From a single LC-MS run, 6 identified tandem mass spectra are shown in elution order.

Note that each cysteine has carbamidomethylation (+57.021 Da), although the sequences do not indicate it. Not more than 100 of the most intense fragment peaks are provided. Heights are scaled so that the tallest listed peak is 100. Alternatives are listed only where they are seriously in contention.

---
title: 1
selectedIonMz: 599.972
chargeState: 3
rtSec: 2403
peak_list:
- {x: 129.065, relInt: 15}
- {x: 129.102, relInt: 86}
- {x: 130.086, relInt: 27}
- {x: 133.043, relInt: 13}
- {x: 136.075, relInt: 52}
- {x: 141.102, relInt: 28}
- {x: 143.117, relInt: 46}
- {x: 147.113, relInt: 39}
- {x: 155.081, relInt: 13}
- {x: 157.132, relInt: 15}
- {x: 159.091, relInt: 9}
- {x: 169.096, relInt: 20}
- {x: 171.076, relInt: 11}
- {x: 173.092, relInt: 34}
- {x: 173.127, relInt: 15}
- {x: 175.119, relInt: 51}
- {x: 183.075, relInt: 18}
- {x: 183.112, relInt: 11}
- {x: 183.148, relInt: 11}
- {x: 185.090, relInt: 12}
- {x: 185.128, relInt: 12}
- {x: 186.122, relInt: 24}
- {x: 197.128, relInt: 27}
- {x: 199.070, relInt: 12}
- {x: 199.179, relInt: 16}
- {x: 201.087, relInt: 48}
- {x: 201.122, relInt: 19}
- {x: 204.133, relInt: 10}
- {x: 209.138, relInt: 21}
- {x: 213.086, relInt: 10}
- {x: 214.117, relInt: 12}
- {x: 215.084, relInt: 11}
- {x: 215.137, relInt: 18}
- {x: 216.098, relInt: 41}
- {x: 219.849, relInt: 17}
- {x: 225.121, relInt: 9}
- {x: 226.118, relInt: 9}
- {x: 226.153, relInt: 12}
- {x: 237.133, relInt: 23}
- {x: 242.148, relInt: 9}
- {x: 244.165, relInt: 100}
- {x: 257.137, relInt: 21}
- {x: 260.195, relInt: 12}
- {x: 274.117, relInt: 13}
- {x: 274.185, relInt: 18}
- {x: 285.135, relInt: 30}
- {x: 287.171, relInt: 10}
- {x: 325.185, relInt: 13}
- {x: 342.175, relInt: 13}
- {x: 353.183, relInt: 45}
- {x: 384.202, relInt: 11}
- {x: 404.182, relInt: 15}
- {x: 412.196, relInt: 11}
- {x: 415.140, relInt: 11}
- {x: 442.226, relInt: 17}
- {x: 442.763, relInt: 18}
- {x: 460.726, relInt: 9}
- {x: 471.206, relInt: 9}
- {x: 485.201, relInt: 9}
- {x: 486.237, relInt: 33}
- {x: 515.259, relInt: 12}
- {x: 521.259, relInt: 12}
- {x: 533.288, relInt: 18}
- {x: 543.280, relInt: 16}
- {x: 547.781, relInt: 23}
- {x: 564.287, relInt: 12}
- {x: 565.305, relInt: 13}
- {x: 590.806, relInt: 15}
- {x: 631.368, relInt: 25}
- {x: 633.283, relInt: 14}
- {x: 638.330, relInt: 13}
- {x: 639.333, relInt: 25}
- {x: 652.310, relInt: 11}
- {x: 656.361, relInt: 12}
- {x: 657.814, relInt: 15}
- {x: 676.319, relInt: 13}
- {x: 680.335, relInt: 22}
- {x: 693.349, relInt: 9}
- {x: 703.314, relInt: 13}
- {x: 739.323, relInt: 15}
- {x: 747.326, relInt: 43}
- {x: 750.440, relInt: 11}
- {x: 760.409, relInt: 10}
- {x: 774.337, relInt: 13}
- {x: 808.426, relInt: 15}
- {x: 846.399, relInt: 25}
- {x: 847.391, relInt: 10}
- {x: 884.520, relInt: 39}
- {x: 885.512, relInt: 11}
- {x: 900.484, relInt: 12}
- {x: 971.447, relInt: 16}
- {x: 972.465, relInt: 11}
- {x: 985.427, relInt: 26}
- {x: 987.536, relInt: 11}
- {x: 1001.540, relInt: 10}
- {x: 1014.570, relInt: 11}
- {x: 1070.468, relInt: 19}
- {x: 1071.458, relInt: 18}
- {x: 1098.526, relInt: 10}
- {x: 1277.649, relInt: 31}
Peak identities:
m/z 175.119: y1 +R
m/z 565.305: y4 +NIY
m/z 680.335: y5 +D
m/z 808.426: y6 +K
m/z 533.288: y9^2 +TGV
m/z 590.806: y10^2 +D
m/z 1277.649: y11 +P
m/z 639.333: y11^2
m/z 285.135: b2 +HF
m/z 521.259: b4 +HV
m/z 404.182: b3-H2O
m/z 972.465: b9-H2O
m/z 257.137: a2
m/z 136.075: Y immonium
Matches:
- HFHVPDTGVKDNIYR | 0.99

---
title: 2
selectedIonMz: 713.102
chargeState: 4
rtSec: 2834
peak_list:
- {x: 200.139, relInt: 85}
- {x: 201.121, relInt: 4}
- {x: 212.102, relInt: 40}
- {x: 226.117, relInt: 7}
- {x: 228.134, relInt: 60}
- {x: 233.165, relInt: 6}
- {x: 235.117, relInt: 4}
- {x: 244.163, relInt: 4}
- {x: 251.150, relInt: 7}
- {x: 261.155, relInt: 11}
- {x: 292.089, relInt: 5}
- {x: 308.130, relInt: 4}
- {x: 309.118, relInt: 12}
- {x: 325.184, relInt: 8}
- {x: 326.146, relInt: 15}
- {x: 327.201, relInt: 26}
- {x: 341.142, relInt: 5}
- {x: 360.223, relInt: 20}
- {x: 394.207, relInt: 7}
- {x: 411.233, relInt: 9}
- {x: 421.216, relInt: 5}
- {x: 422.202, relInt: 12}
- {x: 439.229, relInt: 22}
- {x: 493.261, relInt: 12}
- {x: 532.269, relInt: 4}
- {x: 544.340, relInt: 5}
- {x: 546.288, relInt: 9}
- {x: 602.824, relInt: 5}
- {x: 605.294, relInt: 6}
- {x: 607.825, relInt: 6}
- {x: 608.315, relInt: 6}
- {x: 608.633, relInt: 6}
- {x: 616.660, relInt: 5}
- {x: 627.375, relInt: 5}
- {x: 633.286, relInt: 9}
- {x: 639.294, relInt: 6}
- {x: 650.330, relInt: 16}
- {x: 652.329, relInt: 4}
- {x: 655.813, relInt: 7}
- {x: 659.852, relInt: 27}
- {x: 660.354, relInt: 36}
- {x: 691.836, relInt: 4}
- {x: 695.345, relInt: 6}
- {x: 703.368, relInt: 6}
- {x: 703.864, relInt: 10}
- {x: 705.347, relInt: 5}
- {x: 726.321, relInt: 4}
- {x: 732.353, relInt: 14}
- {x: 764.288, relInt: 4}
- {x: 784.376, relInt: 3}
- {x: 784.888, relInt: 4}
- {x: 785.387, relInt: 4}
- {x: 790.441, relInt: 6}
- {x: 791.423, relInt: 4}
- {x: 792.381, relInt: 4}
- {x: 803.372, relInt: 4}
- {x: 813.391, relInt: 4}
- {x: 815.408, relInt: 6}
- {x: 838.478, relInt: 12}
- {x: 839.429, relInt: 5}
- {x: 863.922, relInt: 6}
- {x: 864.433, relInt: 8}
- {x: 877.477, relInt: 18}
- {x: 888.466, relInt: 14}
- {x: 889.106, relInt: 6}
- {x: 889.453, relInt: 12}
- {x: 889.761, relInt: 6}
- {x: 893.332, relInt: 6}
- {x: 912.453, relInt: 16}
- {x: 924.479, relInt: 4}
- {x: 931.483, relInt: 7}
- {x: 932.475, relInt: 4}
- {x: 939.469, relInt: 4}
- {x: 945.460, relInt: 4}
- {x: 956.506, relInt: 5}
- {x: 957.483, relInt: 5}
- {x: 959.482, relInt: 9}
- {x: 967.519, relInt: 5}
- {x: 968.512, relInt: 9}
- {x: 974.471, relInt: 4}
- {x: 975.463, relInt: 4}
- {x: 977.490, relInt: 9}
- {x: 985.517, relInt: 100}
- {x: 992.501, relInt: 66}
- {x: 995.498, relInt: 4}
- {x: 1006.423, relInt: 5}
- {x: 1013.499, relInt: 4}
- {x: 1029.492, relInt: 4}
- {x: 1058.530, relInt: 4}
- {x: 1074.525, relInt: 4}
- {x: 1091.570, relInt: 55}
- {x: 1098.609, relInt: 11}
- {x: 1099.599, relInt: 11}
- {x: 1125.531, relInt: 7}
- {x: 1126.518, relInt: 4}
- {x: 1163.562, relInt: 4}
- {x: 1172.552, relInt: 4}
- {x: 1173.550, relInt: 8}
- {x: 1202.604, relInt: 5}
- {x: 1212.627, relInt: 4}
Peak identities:
m/z 764.288: y7
m/z 893.332: y8 +E
m/z 1006.423: y9 +L
m/z 815.408: y15^2
m/z 863.922: y16^2 +P
m/z 912.453: y17^2 +P
m/z 608.633: y17^3
m/z 1029.492: y19^2 +PH
m/z 889.106: y25^3
m/z 792.381: b8
m/z 889.453: b9 +P
m/z 1202.604: b12-H2O
m/z 650.330: b13-H2O^2
Matches:
- SPPDQPAVPHPPPSTPIKLEEGDGCAR | 0.90
Likely co-fragmented peptide: NPNLPPETVDSLK (2+), giving b2 212.102, b3 326.146, b4 439.229, y8 888.466, y9 985.517

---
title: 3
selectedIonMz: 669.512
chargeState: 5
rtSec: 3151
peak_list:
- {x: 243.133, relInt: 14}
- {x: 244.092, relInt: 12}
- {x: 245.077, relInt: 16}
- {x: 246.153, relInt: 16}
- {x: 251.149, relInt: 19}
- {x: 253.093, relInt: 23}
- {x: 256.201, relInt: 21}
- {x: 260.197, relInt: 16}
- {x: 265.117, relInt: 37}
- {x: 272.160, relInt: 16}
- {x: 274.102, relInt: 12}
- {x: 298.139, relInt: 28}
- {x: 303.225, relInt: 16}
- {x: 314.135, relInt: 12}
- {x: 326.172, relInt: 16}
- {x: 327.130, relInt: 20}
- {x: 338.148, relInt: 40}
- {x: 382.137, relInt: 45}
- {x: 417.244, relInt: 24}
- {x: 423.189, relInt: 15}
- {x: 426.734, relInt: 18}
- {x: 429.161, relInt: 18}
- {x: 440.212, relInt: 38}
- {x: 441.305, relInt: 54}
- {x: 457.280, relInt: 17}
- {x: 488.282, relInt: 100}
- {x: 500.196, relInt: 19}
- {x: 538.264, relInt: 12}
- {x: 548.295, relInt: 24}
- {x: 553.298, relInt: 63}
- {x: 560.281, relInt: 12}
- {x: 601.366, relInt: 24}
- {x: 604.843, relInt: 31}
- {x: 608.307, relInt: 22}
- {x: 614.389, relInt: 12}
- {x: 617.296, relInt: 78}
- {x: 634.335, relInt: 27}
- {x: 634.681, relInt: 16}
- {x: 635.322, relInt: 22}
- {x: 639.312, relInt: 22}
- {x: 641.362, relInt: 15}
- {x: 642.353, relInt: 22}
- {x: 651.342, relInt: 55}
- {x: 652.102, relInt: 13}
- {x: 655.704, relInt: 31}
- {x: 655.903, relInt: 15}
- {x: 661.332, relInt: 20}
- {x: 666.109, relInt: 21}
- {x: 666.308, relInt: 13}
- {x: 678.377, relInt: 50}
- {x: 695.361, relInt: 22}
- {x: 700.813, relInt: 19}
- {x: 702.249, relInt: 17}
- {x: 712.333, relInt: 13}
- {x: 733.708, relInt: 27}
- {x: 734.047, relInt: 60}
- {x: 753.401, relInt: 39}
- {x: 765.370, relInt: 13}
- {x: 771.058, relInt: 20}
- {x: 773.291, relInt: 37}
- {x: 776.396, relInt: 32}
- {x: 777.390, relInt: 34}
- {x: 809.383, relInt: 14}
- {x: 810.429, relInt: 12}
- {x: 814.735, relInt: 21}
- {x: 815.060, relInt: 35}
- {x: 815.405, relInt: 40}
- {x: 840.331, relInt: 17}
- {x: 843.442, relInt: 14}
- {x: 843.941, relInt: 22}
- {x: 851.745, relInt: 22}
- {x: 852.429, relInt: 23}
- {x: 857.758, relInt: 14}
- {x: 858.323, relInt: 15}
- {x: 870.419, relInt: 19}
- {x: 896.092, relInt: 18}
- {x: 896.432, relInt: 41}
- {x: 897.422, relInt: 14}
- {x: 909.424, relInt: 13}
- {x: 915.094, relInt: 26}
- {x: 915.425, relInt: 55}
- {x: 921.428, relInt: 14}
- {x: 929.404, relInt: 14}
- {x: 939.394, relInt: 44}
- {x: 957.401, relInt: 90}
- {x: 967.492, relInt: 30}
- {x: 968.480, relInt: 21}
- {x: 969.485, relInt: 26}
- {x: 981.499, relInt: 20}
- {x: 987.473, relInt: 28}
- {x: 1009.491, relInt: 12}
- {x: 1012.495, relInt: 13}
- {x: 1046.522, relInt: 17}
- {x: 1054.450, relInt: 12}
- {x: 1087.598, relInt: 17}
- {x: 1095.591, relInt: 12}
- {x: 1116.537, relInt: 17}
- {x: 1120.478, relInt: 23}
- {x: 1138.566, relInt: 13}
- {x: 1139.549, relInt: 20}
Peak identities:
m/z 417.244: y3 +IER
m/z 488.282: y4 +A
m/z 601.366: y5 +L
m/z 426.734: y7^2 +NH
m/z 967.492: y8 +D
m/z 1095.591: y9 +K
m/z 548.295: y9^2
m/z 604.843: y10^2 +L
m/z 678.377: y11^2 +F
m/z 695.361: y17^3
m/z 733.708: y18^3 +D
m/z 776.396: y19^3 +Q
m/z 814.735: y20^3 +D
m/z 857.758: y21^3 +E
m/z 896.092: y22^3 +D
m/z 915.094: y23^3 +G
m/z 298.139: b3 +APE
m/z 500.196: b5 +SD
m/z 773.291: b8 +TGD
m/z 666.109: p-NH3^5
m/z 274.102: int DTG
m/z 314.135: int PES
m/z 429.161: int PESD
m/z 666.308: p-NH3^5 13C
m/z 734.047: y18^3 13C
m/z 896.432: y22^3 13C
m/z 915.425: y23^3 13C
Matches:
- APESDTGDEDQDQERDTVFLKDNHLAIER | 0.99

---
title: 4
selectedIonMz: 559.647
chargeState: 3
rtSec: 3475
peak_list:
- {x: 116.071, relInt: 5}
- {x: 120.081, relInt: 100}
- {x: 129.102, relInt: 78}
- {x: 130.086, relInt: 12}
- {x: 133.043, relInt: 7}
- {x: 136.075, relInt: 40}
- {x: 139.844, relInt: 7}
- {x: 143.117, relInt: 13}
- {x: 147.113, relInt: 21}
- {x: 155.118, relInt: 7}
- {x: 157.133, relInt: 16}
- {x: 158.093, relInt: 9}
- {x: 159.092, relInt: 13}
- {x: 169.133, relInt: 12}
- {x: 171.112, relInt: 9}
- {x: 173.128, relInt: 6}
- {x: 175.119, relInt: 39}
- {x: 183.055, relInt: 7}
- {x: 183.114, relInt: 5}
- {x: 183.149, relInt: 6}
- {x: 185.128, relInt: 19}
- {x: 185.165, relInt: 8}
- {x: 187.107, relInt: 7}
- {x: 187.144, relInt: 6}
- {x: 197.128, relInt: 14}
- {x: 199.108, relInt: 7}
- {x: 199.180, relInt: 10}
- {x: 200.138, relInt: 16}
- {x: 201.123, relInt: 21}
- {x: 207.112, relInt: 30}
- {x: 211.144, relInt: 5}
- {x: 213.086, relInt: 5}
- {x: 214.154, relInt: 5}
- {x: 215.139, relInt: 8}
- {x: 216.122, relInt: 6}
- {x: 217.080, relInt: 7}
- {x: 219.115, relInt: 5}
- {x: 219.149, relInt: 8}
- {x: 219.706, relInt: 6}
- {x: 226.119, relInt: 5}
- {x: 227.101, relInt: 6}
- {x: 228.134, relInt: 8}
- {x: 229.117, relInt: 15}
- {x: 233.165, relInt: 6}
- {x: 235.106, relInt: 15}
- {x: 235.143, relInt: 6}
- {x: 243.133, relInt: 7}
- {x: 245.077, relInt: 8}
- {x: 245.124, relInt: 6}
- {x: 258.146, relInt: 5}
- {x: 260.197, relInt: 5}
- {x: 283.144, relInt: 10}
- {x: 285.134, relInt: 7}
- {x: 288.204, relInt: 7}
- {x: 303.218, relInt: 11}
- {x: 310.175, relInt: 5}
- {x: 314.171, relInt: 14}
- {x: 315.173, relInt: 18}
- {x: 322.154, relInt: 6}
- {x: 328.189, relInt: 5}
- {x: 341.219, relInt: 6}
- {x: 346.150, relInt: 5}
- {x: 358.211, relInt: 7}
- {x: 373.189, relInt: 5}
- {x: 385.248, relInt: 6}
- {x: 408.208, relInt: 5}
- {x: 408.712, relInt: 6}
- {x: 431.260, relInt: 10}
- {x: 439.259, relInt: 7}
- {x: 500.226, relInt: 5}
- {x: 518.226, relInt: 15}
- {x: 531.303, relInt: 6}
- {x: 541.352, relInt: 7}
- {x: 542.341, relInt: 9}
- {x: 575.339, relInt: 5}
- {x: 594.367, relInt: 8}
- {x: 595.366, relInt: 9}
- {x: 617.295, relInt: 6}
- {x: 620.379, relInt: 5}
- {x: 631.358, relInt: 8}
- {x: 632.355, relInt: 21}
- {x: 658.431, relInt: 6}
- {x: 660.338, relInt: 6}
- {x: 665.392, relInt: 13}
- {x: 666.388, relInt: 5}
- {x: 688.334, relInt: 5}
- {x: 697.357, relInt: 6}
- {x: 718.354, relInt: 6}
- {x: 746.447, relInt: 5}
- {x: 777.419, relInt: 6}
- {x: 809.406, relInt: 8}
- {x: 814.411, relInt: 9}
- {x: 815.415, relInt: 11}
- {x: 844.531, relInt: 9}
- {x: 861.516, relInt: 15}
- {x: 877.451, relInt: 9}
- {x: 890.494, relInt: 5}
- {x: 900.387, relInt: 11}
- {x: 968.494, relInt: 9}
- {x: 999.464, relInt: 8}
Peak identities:
m/z 147.113: y1 +K
m/z 310.175: y2 +Y
m/z 665.392: y5 +IEL
m/z 861.516: y7 +PV
m/z 431.260: y7^2
m/z 518.226: b4
m/z 617.295: b5 +V
m/z 688.334: b6 +A
m/z 408.712: b7^2 +K
m/z 129.102: y1-H2O
m/z 130.086: y1-NH3
m/z 746.447: y6-H2O
m/z 660.338: a6
m/z 136.075: Y immonium
Matches:
- (pyro)-QYKDVAKPVIELYK | 0.90

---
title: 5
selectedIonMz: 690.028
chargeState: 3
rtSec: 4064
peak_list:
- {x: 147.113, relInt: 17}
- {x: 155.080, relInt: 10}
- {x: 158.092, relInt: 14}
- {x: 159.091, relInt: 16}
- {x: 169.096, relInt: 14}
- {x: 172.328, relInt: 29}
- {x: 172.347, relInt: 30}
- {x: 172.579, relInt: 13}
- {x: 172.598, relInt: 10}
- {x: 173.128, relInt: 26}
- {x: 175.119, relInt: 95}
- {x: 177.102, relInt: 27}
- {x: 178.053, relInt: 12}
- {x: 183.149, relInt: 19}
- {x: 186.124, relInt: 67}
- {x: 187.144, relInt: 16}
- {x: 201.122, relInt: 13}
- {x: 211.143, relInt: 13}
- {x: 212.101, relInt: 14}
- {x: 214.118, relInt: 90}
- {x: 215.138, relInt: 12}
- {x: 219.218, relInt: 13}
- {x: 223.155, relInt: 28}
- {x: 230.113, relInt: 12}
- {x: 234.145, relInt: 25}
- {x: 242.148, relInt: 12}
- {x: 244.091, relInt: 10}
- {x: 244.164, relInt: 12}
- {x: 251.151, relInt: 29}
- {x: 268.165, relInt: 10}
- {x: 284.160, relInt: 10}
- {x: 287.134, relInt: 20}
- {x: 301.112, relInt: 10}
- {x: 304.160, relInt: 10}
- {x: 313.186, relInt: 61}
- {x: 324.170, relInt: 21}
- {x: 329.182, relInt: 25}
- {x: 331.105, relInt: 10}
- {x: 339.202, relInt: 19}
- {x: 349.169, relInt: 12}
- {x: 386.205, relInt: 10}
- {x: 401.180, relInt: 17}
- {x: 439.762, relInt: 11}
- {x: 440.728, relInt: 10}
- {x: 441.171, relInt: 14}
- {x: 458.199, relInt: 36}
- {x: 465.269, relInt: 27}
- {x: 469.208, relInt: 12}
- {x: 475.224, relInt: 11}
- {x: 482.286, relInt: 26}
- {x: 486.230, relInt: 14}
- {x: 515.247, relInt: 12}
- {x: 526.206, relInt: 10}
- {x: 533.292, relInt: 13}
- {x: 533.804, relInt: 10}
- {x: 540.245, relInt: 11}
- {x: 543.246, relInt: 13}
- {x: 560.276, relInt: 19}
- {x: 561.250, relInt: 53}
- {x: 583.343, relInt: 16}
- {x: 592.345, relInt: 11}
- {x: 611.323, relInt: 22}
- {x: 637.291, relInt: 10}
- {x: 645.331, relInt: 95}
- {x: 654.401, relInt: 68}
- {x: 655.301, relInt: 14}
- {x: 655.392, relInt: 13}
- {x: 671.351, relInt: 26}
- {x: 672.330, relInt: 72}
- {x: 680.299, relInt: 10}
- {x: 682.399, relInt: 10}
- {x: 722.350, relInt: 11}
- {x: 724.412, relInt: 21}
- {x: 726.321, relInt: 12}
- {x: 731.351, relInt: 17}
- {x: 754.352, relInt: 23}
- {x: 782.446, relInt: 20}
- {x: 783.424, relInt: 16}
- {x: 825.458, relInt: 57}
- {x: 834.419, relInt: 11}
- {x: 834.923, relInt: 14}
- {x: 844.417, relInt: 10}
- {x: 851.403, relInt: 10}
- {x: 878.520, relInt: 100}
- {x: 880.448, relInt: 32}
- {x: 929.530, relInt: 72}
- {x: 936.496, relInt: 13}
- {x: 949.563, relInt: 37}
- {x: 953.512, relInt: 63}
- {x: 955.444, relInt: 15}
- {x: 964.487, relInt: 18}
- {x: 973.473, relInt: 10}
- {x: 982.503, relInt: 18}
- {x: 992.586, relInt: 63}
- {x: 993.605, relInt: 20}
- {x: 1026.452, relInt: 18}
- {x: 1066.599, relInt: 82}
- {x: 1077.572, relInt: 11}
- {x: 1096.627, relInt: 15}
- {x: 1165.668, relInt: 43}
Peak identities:
m/z 147.113: y1 +K
m/z 533.292: y4 +KEE
m/z 929.530: y8
m/z 465.269: y8^2
m/z 169.096: b2 +AP
m/z 469.208: b5 +GDQ
m/z 540.245: b6 +A
m/z 726.321: b7 +W
m/z 955.444: b9 +TQ
m/z 1026.452: b10 +A
m/z 1096.627: y10-NH3
m/z 159.091: W immonium
Matches:
- APGDQAWTQALPSVIKEEK | 0.90
Likely co-fragmented peptide: NVVLQTLEGHLR (2+), giving y1 175.119, b2 214.118, b3 313.186, y4 482.286, y5 611.323, y6 724.412, y7 825.458, y8 953.512, y9 1066.599, y10 1165.668

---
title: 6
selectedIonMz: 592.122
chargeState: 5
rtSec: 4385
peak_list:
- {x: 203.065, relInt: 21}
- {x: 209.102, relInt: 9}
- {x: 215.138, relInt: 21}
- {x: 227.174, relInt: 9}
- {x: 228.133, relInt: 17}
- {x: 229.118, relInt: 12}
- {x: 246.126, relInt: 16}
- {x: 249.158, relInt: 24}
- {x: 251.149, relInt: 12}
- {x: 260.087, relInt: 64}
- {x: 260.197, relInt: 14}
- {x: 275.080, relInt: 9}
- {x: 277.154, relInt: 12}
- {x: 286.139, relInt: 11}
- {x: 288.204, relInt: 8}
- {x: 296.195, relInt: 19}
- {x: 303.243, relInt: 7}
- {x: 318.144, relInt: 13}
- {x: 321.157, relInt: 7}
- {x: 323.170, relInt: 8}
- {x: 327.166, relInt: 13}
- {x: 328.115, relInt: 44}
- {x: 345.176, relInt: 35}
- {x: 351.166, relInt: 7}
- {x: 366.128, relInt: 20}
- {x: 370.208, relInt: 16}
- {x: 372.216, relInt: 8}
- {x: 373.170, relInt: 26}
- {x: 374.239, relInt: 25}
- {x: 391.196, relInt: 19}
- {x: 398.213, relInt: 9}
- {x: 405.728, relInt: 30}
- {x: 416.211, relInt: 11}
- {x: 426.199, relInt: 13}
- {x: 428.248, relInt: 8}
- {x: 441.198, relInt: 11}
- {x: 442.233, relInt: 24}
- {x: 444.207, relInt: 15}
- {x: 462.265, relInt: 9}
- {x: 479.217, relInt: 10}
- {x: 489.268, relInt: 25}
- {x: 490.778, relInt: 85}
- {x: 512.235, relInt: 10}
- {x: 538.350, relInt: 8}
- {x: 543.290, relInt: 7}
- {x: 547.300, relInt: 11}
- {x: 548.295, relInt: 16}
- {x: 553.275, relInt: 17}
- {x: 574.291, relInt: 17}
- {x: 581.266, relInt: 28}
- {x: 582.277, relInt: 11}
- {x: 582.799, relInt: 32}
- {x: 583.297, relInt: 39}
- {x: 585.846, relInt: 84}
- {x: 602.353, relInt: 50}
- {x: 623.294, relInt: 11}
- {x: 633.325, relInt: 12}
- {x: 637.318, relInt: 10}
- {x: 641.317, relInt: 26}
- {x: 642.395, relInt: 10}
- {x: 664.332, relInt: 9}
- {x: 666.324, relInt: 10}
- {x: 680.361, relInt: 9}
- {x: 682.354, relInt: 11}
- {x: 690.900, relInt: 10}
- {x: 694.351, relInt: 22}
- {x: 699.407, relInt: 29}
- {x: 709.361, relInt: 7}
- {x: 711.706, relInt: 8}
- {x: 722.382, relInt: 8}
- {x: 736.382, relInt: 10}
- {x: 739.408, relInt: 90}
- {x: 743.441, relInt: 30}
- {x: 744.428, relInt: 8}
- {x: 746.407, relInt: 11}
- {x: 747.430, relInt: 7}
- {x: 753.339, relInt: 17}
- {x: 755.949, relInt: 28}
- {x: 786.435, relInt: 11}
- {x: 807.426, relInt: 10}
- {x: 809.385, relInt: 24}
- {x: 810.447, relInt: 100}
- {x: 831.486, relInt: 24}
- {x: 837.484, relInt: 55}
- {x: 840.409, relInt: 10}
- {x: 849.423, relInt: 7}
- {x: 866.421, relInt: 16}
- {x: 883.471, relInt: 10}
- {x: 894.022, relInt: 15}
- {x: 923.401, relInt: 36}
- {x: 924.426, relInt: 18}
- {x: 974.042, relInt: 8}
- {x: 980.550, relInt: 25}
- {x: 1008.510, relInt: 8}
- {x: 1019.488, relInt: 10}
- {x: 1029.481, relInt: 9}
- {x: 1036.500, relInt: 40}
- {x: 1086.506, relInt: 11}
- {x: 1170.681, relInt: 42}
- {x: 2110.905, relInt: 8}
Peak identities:
m/z 538.350: y4
m/z 831.486: y7 +GHV
m/z 1170.681: y10 +PNK
m/z 585.846: y10^2
m/z 642.395: y11^2 +I
m/z 699.407: y12^2 +N
m/z 755.949: y13^2 +L
m/z 837.484: y14^2 +Y
m/z 894.022: y15^2 +I
m/z 974.042: y16^2 +C
m/z 215.138: b2 +LT
m/z 641.317: b6
m/z 690.900: y12-NH3^2
m/z 747.430: y13-NH3^2
m/z 296.195: b3-H2O
m/z 623.294: b6-H2O
m/z 736.382: b7-H2O
m/z 807.426: b8-H2O
m/z 328.115: int PDD
m/z 370.208: int IAAN
m/z 391.196: int YLN
m/z 441.198: int PDDI
m/z 512.235: int PDDIA
Matches:
- LTVPDDIAANCIYLNIPNKGHVLLHR | 0.90

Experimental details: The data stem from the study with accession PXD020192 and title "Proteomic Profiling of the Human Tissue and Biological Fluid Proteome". Species: Homo sapiens. The sample: material: frontal cortex; clinical group: normal. Protease used: trypsin. Instrument and fragmentation method: Q Exactive HF, HCD.